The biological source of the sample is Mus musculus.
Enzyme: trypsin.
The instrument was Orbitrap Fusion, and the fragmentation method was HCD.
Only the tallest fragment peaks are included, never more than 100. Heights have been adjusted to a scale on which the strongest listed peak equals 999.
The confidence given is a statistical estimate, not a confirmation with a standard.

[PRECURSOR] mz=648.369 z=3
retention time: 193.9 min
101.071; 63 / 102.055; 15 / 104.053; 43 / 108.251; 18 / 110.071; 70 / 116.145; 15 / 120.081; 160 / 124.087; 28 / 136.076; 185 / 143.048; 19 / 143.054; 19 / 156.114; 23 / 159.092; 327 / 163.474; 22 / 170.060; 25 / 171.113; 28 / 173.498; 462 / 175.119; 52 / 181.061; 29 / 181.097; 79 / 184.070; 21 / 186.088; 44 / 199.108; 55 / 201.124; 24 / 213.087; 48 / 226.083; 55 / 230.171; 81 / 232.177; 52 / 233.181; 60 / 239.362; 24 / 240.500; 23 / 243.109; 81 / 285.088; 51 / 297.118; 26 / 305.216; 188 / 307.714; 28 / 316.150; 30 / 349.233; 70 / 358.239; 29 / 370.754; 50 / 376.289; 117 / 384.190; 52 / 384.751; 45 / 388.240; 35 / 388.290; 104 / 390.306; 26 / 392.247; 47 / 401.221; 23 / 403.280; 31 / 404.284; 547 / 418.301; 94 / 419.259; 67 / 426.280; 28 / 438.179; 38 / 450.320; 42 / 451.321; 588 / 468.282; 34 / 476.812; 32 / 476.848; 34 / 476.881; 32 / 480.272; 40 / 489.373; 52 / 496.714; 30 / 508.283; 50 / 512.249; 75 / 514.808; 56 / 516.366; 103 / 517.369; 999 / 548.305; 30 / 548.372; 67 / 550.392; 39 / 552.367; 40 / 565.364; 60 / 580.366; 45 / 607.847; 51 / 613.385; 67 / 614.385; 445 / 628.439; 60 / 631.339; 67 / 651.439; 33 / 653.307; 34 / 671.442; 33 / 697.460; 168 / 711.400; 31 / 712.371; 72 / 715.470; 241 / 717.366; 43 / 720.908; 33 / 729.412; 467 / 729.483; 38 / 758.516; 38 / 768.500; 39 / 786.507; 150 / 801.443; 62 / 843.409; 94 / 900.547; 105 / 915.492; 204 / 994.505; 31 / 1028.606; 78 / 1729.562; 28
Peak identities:
451.321 y1
614.385 y2
729.412 y3
915.492 y4
404.284 b1
517.369 b2
715.470 b4
786.507 b5
900.547 b6
1028.606 b7
711.400 y3-H2O
697.460 b4-H2O
768.500 b5-H2O
376.289 a1
489.373 a2
758.516 a5
171.113 PT-CO internal
181.097 PT-H2O internal
186.088 AN internal
199.108 PT internal
243.109 NQ internal
384.190 PTAN internal
512.249 PTANQ internal
101.071 immonium Q
136.076 immonium Y
159.092 immonium W
305.216 whole tag
Call: [TMTpro]-VIPTANQWDYK[TMTpro]
Assignment confidence: 0.99
Alternative assignments: none
Chemical formula: C78[13C]14H141N17[15N]4O24 | Cleavages seen: 9 of 10 | From protein: Inositol 1,4,5-trisphosphate-gated calcium channel ITPR3 (Itpr3, P70227) | Protein positions: 1579-1589 | Protein's organism: Mus musculus | Order not fixed by the main ion series: P3-T4